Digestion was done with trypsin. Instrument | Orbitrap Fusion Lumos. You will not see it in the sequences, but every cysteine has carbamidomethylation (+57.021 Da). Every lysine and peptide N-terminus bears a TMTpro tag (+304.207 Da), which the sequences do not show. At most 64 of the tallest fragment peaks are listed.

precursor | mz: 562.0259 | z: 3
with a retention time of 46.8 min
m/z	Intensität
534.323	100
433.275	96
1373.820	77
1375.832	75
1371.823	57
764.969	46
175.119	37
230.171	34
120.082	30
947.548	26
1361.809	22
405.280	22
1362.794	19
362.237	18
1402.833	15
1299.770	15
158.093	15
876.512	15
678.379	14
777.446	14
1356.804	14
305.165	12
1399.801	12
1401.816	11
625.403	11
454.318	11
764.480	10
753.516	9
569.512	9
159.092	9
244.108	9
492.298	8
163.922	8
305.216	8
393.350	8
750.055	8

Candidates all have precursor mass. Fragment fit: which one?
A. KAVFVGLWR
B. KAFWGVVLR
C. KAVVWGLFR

C
The matched b and y ions number 5 for A, 3 for B and 8 for C.

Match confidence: 0.99
Assigned peaks:
immonium F 120.082
y1-NH3 158.093
immonium W 159.092
y1 175.119
y2-NH3 305.165
intact tag 305.216
b3(2+) 454.318
y4 492.298
b6(2+) 625.403
y5 678.379
y6 777.446
y7 876.512
y8 947.548